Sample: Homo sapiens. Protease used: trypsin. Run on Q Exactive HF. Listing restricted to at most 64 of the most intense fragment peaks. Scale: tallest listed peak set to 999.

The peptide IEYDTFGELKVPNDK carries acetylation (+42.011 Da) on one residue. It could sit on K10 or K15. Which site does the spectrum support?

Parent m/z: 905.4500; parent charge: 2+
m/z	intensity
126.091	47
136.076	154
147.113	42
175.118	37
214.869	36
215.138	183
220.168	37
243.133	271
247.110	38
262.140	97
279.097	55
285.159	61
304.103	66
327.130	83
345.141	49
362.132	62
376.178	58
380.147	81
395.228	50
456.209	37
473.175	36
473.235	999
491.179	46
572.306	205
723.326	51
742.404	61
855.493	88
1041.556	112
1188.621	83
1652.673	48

The ion evidence from y(2) at 262.140, y(4) at 473.235 and y(5) at 572.306 matches a modified K10 and not a modification on K15. The modification lies on K10, hence IEYDTFGELK[+42.0106]VPNDK.

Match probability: 99%
Fragment annotation: 473.24 = y(4), 243.13 = b(2), 572.31 = y(5), 215.14 = a(2), 136.08 = imm(Y), 1041.56 = y(9), 262.14 = y(2), 855.49 = y(7), 1188.62 = y(10), 327.13 = internal PND, 380.15 = internal YDT, 362.13 = internal YDT-H2O, 742.40 = y(6), 376.18 = y(3), 279.10 = internal YD, 126.09 = imm(K(ac)-NH3), 147.11 = y(1), 456.21 = y(4)-NH3